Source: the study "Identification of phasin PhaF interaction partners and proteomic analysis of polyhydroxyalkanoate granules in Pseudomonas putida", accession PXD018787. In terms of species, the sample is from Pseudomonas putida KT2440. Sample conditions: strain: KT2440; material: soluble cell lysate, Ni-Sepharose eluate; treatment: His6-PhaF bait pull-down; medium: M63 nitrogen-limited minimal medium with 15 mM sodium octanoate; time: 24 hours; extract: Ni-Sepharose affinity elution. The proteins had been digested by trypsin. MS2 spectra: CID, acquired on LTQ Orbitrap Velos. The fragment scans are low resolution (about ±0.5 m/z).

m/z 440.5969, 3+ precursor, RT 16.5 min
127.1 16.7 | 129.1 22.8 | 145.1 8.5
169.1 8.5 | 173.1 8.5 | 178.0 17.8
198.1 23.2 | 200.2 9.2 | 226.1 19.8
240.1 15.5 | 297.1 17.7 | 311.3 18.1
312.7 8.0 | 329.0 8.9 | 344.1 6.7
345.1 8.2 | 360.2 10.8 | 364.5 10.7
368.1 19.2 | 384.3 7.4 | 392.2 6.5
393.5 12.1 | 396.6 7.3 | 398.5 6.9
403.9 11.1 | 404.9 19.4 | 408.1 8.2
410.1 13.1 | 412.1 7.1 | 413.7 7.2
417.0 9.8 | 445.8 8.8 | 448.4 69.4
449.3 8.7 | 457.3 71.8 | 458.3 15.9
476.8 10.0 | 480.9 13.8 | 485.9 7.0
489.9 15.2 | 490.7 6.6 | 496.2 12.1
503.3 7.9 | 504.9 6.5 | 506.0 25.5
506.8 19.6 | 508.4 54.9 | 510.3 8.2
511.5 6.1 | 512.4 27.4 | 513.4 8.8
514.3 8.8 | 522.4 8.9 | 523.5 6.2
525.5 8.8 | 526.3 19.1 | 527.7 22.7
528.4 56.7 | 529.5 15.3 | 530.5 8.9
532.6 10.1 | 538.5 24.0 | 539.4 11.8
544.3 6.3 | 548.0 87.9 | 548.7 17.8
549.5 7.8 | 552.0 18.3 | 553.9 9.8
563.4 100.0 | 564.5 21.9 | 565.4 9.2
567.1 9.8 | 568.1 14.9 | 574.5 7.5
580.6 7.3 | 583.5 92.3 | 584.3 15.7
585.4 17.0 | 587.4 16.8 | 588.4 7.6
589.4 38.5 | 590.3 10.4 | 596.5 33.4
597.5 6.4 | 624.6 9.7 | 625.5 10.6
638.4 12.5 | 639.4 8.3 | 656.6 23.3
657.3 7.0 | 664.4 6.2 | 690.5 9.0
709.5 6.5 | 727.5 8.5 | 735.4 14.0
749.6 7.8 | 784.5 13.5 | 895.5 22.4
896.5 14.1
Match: [Carbamidomethyl]-APAAKPAAKPAAAK 0.70; alternatively other 0.30
Observed mass: 1318.769 Da
Matched peaks: b1 at 129.1 | a2 at 198.1 | y2-H2O at 200.2 | b2 at 226.1 | b3 or b6^2 at 297.1 | y4 at 360.2 | y8^2 at 364.5 | b4 or b8^2 at 368.1 | y5 at 457.3 | y5 13C at 458.3 | y10^2 at 476.8 | b10^2 at 480.9 | y11^2 at 512.4 | y12^2 at 548.0 | b12^2 at 552.0 | y6 at 585.4 | b13^2 at 587.4 | y13^2 at 596.5 | b7 at 664.4 | y8 at 727.5 | b8 at 735.4